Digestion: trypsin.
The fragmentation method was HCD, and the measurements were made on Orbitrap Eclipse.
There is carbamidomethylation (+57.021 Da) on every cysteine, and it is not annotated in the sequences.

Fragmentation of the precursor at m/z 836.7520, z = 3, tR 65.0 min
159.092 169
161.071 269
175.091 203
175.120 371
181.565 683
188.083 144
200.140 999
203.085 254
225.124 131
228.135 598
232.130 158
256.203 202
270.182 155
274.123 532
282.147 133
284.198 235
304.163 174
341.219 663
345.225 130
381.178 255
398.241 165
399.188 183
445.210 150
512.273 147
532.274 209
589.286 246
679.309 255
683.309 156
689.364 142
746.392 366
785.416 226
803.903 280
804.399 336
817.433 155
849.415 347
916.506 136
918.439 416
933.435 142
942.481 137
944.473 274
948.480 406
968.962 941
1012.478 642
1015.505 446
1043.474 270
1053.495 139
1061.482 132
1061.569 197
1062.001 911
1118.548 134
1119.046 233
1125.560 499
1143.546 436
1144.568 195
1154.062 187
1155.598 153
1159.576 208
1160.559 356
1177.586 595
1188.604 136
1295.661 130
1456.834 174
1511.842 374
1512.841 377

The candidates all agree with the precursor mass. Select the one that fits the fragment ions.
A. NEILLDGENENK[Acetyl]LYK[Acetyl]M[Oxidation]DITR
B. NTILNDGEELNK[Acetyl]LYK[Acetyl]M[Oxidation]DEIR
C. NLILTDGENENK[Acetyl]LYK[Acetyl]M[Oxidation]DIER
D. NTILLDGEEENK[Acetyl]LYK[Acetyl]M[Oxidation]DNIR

C; NLILTDGENENK[Acetyl]LYK[Acetyl]M[Oxidation]DIER.

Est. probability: 90%
Assignments:
175.120	y1
200.140	a2
228.135	b2
304.163	y2
341.219	b3
398.241	internal NK[Acetyl]L
532.274	y4
679.309	y5
785.416	y6-CH4SO
849.415	y6
948.480	y7-CH4SO
1012.478	y7
1061.569	y8-CH4SO
1125.560	y8
1188.604	y19-H2O++
1295.661	y9